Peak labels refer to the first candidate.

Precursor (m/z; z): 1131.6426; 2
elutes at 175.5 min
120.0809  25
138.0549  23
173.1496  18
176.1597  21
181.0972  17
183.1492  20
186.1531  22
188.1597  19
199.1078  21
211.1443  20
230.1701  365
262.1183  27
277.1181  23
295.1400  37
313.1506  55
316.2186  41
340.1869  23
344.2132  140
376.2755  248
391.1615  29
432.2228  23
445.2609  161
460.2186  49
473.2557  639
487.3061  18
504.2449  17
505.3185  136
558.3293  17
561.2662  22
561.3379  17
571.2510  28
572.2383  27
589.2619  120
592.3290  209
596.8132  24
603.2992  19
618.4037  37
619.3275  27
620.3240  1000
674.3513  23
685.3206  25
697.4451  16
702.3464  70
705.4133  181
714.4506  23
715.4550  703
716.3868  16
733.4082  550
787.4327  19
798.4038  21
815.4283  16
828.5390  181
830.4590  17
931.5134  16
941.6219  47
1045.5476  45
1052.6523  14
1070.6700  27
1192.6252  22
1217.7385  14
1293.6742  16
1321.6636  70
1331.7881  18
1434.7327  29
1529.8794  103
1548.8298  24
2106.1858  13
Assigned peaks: 120.0809 imm. F, 181.0972 int PT-H2O, 183.1492 int IP-CO, 199.1078 int PT, 211.1443 int IP, 230.1701 tag ion, 262.1183 int NF, 277.1181 int EF, 295.1400 int PTN-H2O, 313.1506 int PTN, 316.2186 a1, 340.1869 int PLE, 344.2132 b1, 376.2755 y1, 391.1615 int NFE, 445.2609 a2, 460.2186 int PTNF, 473.2557 b2, 487.3061 y2-H2O, 504.2449 int NFEI, 505.3185 y2, 589.2619 int PTNFE, 592.3290 a3, 603.2992 b3-NH3, 618.4037 y3, 620.3240 b3, 697.4451 y4-H2O, 702.3464 int PTNFEI, 705.4133 a4, 715.4550 y4, 716.3868 b4-NH3, 733.4082 b4, 828.5390 y5, 830.4590 b5, 931.5134 b6, 941.6219 y6, 1045.5476 b7, 1052.6523 y7-H2O, 1070.6700 y7, 1192.6252 b8, 1217.7385 y8, 1293.6742 a9, 1321.6636 b9, 1331.7881 y9, 1529.8794 y11
Suggested sequence: (tmt)-NEFIPTNFEILPLEK(tmt)
Confidence: confident, 99%
Could also be: n/a
Formula: C101[13C]8H170N20[15N]2O29 | Share of listed intensity explained: 92% | Bond coverage: 14 of 14 | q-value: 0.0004

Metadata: The sample comes from Homo sapiens. Conditions of this sample: material: lung tissue; clinical group: never-smoker lung adenocarcinoma without EGFR or ALK alteration; extract: tryptic peptides, high-pH reversed-phase fraction, global proteome; fraction: 2. Proteins were subjected to digestion with trypsin. Instrument: Q Exactive, HCD.